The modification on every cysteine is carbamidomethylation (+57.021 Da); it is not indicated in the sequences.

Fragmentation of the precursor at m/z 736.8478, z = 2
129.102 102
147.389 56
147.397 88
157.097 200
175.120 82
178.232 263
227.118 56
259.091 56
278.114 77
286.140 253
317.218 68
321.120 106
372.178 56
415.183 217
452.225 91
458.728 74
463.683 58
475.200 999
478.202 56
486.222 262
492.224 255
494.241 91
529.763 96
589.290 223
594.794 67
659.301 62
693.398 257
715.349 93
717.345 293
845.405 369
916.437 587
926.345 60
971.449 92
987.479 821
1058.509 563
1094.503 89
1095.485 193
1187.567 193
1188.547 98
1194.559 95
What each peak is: [(175.120, "y1 +R"), (452.225, "y3 +YN"), (589.290, "y4 +H"), (717.345, "y5 +Q"), (845.405, "y6 +Q"), (916.437, "y7 +A"), (458.728, "y7²⁺"), (987.479, "y8 +A"), (494.241, "y8²⁺"), (1058.509, "y9 +A"), (529.763, "y9²⁺"), (1187.567, "y10 +E"), (157.097, "b1 +[+43.0058]-L"), (286.140, "b2 +E"), (415.183, "b3 +E"), (486.222, "b4 +A"), (129.102, "a1"), (259.091, "int(EE)"), (278.114, "int(YN)")]
Candidate: [+43.0058]-LEEAAAQQHYNR (prob. 85%)
Mods: carbamylation on the N-terminus | Elemental formula: C61H93N21O22 | Theoretical neutral mass: 1471.6804 Da | Error: +0.4 ppm | Cleavages seen: 10 of 11 | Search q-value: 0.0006 | Taxon: Trichoplusia ni | Stretches of unproven order: Y10-N11

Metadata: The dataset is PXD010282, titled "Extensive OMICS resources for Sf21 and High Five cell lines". The study's record names Spodoptera frugiperda and Trichoplusia ni. Conditions of this sample: strain: High Five; material: cells; extract: tryptic peptides, high pH reversed-phase prefractionated; method: MaxQuant Andromeda peak list, HCD FTMS. For digestion, trypsin was used. The software merged each recognised isotope cluster into one peak at charge 1.